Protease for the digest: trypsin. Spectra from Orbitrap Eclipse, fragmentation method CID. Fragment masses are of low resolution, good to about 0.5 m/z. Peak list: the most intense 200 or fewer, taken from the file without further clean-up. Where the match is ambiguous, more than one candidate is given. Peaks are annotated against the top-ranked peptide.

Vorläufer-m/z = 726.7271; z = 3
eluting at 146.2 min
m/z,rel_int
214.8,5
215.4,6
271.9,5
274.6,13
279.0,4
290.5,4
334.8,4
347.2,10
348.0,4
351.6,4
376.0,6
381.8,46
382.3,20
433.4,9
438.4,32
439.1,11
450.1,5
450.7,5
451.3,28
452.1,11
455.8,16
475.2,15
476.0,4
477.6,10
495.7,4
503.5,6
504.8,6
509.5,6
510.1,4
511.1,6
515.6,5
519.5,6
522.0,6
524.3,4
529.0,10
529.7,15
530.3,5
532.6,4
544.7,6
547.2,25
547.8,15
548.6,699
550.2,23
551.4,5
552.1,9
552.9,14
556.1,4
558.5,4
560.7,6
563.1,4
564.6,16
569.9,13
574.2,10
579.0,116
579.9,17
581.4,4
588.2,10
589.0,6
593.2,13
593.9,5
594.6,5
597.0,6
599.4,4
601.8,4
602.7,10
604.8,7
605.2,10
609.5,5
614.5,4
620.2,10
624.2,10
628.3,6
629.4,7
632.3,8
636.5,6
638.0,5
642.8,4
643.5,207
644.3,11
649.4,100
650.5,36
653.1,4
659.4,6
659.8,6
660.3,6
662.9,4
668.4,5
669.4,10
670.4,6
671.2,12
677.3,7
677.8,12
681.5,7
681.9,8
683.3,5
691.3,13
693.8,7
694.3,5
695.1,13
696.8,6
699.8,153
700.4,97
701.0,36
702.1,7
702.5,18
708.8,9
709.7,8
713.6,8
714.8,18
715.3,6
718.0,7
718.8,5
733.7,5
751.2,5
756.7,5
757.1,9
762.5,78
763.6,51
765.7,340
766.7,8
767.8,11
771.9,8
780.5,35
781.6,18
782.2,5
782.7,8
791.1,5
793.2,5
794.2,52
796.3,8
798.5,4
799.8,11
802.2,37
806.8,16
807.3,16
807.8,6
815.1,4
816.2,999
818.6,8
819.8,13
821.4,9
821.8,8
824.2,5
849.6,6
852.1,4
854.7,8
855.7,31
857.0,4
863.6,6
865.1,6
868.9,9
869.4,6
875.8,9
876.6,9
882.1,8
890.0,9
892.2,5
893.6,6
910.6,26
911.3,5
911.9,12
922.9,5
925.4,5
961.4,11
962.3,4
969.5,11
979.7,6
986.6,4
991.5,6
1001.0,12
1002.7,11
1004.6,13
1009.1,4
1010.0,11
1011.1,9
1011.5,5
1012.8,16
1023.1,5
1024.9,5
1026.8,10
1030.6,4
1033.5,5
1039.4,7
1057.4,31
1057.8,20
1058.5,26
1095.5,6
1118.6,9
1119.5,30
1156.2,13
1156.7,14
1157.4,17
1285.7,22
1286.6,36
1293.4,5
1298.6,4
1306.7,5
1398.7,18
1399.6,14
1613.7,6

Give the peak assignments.
451.3 [y1+] | 452.1 [y1+ isotope] | 548.6 [y2+] | 579.0 [b7++] | 643.5 [b8++] | 649.4 [y3+] | 650.5 [y3+ isotope] | 699.8 [b9++] | 762.5 [y4-H2O+] | 765.7 [b10++] | 780.5 [y4+] | 781.6 [y4+ isotope] | 816.2 [b11++] | 855.7 [b12-H2O++] | 910.6 [b5+] | 1057.4 [b6+] | 1285.7 [b8+]

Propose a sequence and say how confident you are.
(tmtpro)-VDFEDFVELMTPK(tmtpro), probability 99%

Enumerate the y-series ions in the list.
y1, y2, y3 and y4.

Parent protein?
Calcium-binding protein 5 (Cabp5, Q9JLK3), residues 84 to 96.

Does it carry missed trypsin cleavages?
It has none.